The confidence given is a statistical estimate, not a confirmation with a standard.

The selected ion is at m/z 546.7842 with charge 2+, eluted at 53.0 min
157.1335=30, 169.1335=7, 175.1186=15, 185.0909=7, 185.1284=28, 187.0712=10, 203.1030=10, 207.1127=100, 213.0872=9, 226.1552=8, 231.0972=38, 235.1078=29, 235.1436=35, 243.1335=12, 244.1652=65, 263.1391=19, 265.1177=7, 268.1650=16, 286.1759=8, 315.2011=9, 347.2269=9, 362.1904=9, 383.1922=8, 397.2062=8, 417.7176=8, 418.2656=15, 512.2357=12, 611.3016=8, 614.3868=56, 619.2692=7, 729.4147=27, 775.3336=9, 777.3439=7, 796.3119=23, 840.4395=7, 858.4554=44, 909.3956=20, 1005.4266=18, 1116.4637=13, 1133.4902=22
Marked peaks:
y3 +VTK 347.2269
y4 +A 418.2656
y6 +PV 614.3868
y7 +D 729.4147
y8 +E 858.4554
b2 +AY 235.1078
y8-H2O 840.4395
a2 207.1127
internal PVA 268.1650
internal DPVA 383.1922
Match: AYEDPVAVTK
Reliability: 0.99
Modified residues: none
Explained intensity: 39%
Bonds covered: 5 of 9
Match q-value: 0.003
Protein: Large ribosomal subunit protein uL10 (rplJ, O67760)
Protein positions: 103-112
Protein's organism: Aquifex aeolicus
Observed mass: 1091.554 Da

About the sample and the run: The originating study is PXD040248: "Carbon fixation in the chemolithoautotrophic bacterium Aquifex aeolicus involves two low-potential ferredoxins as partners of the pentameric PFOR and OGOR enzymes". The biological source of the sample is Aquifex aeolicus. Sample details: strain: VF5; material: cells; medium: SME mineral medium with thiosulfate under H2/CO2; time: late exponential phase; extract: total protein extract (5% SDS), S-Trap digestion. Proteins were proteolysed with trypsin. Precursors were fragmented using HCD; instrument: Q Exactive.